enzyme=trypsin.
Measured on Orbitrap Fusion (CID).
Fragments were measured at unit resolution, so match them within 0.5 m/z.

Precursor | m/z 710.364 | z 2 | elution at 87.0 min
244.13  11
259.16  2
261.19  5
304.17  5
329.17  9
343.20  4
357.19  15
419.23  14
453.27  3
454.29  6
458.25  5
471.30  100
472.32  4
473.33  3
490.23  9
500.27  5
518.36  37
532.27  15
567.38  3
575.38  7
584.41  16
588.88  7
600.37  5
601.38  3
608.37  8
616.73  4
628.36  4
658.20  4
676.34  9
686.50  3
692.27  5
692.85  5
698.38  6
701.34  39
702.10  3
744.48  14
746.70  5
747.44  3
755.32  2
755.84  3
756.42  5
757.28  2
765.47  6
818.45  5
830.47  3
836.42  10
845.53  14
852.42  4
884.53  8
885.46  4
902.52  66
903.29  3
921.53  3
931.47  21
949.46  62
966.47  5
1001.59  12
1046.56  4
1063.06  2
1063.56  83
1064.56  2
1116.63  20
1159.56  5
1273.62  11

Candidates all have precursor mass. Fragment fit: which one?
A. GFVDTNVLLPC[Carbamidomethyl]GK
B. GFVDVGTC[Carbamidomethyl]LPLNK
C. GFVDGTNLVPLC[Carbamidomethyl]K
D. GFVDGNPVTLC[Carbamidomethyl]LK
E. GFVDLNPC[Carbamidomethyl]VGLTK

Answer: B
b and y ions matched to peaks: 6 for A, 19 for B, 9 for C, 8 for D and 8 for E.

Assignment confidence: 99%
Peak labels: 244.13 is y2-17; 261.19 is y2; 304.17 is b3; 357.19 is y3-17; 419.23 is b4; 453.27 is y4-18; 454.29 is y4-17; 471.30 is y4; 472.32 is y4 M+1; 490.23 is a5; 500.27 is b5-18; 518.36 is b5; 567.38 is y5-17; 575.38 is b6; 584.41 is y5; 608.37 is y11^2+; 676.34 is b7; 701.34 is parent-18^2+; 744.48 is y6; 818.45 is b8-18; 836.42 is b8; 845.53 is y7; 884.53 is y8-18; 902.52 is y8; 921.53 is a9; 931.47 is b9-18; 949.46 is b9; 1001.59 is y9; 1046.56 is b10; 1116.63 is y10; 1159.56 is b11; 1273.62 is b12